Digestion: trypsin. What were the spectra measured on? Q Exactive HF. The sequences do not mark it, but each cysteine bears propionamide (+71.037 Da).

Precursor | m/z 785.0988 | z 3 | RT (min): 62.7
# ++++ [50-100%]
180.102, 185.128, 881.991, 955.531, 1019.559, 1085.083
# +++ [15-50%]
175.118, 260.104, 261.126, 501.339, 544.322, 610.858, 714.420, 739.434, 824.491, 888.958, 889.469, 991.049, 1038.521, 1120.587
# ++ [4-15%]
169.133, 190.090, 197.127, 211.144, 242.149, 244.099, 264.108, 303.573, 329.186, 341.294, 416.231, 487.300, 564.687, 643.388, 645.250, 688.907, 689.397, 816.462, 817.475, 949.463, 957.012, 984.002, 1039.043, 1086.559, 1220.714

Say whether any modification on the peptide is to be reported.
Modified: yes (acetylation on K8).

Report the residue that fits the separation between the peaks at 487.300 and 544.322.
Here the gap is 57.022, a match for glycine (G) with its residue mass of 57.021.

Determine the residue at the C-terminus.
R = arginine.

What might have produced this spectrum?
IAMGAFDK[Acetyl]TRPPVAAAAVGLAQR
ID confidence: 0.90

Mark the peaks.
int. PV-CO at 169.133 | y(1)+ at 175.118 | b(2)+ at 185.128 | int. PV at 197.127 | int. VAA at 242.149 | int. AMG at 260.104 | y(4)+ at 487.300 | y(5)+ at 544.322 | y(13)++ at 610.858 | y(6)+ at 643.388 | y(14)++ at 688.907 | y(7)+ at 714.420 | y(15)++ at 739.434 | y(16)++ at 824.491 | y(17)++ at 881.991 | y(18)++ at 955.531 | y(19)++ at 991.049 | y(20)++ at 1019.559 | y(21)++ at 1085.083 | y(22)++ at 1120.587 | y(13)+ at 1220.714

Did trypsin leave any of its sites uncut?
It has none.

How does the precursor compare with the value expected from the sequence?
Error +0.4 ppm vs. calculated m/z 785.0985.